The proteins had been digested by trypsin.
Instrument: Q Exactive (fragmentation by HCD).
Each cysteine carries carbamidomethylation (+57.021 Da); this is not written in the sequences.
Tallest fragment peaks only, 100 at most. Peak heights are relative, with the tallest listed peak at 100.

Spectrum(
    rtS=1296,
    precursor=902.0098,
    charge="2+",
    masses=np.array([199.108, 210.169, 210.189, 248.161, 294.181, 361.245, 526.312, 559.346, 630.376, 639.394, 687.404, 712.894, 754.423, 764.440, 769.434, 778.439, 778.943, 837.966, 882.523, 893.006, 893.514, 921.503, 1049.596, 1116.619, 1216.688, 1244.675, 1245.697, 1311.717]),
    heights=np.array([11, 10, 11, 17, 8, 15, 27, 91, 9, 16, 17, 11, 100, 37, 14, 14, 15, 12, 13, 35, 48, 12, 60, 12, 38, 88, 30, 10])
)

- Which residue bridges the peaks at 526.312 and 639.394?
  The gap comes to 113.082. The residue that fits is leucine or isoleucine (L/I), residue mass 113.084.

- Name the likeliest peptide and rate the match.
  1. GRNVVLDKSFGAPTITK [99%]

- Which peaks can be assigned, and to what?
  754.42,b7
559.35,y5
1244.68,b12
1049.60,y10
893.51,precursor-18^2 isotope
1216.69,a12
893.01,precursor-18^2
526.31,b5
687.40,y7
248.16,y2
639.39,b6
778.94,b15^2 isotope
361.25,y3
769.43,b15-18^2
778.44,b15^2
882.52,b8
921.50,y9
1116.62,b10
199.11,internal PT
712.89,b14-18^2
630.38,y6

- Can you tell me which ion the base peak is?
  What appears at m/z 754.423 is b7, namely the first 7 residues (GRNVVLD), charge 1+.